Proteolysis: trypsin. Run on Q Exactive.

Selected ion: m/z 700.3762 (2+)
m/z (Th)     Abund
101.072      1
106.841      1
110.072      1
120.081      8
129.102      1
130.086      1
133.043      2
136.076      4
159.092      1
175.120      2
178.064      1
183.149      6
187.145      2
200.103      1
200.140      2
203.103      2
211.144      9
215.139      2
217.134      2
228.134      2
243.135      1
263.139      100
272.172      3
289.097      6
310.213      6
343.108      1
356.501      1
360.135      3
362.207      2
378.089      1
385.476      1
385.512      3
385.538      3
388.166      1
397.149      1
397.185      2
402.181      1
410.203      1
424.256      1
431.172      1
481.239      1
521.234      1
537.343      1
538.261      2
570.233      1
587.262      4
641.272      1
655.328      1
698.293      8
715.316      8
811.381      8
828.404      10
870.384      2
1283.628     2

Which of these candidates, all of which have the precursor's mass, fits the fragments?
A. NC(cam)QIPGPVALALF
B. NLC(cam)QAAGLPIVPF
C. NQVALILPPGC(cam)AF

NLC(cam)QAAGLPIVPF, labeled B.

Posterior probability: 99%
Fragment annotation: 263.14 [y2], 362.21 [y3], 228.13 [b2], 388.17 [b3], 587.26 [b5], 715.32 [b7], 828.40 [b8], 570.23 [b5-NH3], 641.27 [b6-NH3], 698.29 [b7-NH3], 811.38 [b8-NH3], 200.14 [a2], 183.15 [int LP-CO], 200.10 [int QA], 211.14 [int LP], 289.10 [int C(cam)Q], 310.21 [int PIV], 360.14 [int C(cam)QA], 402.18 [int LC(cam)Q], 431.17 [int C(cam)QAA], 101.07 [Q immonium], 120.08 [F immonium], 133.04 [C(cam) immonium]